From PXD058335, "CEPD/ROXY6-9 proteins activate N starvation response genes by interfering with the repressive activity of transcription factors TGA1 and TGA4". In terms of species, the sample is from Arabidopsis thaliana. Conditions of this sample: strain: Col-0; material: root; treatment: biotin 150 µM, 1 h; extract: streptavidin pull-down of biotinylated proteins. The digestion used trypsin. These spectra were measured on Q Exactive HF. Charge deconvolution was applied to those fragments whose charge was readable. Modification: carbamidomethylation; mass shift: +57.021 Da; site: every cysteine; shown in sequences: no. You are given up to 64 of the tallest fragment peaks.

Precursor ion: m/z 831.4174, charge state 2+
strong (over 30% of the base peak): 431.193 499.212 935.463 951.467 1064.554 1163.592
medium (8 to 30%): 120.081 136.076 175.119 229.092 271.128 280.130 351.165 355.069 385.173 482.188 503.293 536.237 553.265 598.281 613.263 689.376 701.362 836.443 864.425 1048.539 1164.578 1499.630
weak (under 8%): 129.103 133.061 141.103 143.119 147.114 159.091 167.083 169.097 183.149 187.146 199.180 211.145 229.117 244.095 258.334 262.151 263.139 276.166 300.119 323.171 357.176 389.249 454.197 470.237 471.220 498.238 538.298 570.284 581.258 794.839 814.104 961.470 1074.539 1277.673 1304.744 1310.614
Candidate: (+27.99)-LENNVIDFWNITR [85%]
Mods: formylation on the N-terminus
Molecular formula: C75H112N20O23
Theoretical neutral mass: 1660.8209 Da
Intensity explained: 49%
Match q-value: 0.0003
Order not fixed by the main ion series: L1-E2
Labelled peaks: 120.08 -> immonium F, 159.09 -> immonium W, 175.12 -> y1, 229.09 -> internal-NN, 229.12 -> internal-ID, 244.10 -> internal-EN, 271.13 -> b2, 276.17 -> y2, 357.18 -> a3, 385.17 -> b3, 389.25 -> y3, 471.22 -> a4, 482.19 -> b4-NH3, 499.21 -> b4, 503.29 -> y4, 570.28 -> a5, 581.26 -> b5-NH3, 598.28 -> b5, 689.38 -> y5, 836.44 -> y6, 951.47 -> y7, 1064.55 -> y8, 1277.67 -> y10